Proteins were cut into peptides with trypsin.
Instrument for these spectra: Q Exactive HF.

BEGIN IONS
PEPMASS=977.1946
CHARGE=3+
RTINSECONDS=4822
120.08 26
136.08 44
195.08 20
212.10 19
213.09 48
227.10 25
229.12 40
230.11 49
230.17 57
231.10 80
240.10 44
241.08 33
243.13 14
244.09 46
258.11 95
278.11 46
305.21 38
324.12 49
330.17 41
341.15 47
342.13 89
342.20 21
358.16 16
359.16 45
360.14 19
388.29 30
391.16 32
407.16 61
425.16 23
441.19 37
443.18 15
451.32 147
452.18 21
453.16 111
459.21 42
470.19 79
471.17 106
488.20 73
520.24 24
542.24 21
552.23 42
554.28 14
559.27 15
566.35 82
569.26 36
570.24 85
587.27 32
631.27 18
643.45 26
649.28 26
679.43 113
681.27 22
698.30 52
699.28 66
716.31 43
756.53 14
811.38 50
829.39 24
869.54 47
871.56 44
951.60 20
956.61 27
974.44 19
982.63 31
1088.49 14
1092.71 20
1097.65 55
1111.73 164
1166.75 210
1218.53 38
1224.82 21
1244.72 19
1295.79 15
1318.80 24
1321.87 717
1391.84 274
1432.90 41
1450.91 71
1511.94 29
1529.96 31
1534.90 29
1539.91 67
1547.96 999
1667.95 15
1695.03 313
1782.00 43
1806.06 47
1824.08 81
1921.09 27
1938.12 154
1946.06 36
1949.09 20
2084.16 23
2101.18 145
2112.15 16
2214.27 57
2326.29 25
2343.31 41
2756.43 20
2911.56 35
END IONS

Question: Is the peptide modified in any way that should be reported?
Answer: Yes, the following: a TMTpro tag on K16 and a TMTpro tag on K19.

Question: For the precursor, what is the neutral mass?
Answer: It is 2928.562 Da, since (m/z − 1.00728) × 3 gives that value.

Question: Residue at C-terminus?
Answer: Lysine (K).

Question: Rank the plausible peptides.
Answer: QETEVELYNEFPEPIK(+304.21)LDK(+304.21)
How sure: 99%
Other candidates: none

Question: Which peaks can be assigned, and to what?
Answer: imm F 120.08 | imm Y 136.08 | int. ET-H2O 213.09 | int. PE 227.10 | int. EV 229.12 | a2 230.11 | int. ET 231.10 | b2-H2O 240.10 | b2-NH3 241.08 | int. EL 243.13 | int. NE 244.09 | b2 258.11 | int. YN 278.11 | whole tag 305.21 | int. TEV 330.17 | b3-H2O 341.15 | b3-NH3 342.13 | int. VEL 342.20 | int. EVE 358.16 | b3 359.16 | int. ETE 360.14 | int. NEF 391.16 | int. YNE 407.16 | y1 451.32 | int. ETEV 459.21 | b4-H2O 470.19 | b4-NH3 471.17 | b4 488.20 | int. ELYN 520.24 | a5 559.27 | y2 566.35 | b5-H2O 569.26 | b5-NH3 570.24 | b5 587.27 | int. PIK(+304.21) 643.45 | y3 679.43 | b6-H2O 698.30 | b6-NH3 699.28 | b6 716.31 | int. PIK(+304.21)L 756.53 | b7-H2O 811.38 | b7 829.39 | int. PEPIK(+304.21) 869.54 | int. PIK(+304.21)LD 871.56 | b8-H2O 974.44 | int. PEPIK(+304.21)L 982.63 | b9-H2O 1088.49 | y4 1111.73 | b10-NH3 1218.53 | y5 1224.82 | y6 1321.87 | y7-H2O 1432.90 | y7 1450.91 | y8-H2O 1529.96 | y8 1547.96 | y9 1695.03 | y10-H2O 1806.06 | y10 1824.08 | y11-NH3 1921.09 | y11 1938.12 | y12-NH3 2084.16 | y12 2101.18 | y13 2214.27 | y14-NH3 2326.29 | y14 2343.31

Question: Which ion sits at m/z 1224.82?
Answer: The identity of the m/z 1224.82 peak is y5: the last 5 residues (IKLDK), charge 1+.

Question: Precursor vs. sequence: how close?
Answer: From the calculated m/z, 977.1945, an error of +0.1 ppm follows.

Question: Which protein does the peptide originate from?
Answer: Ras-related protein Rab-7a (Rab7a, P09527), residues 176 to 194.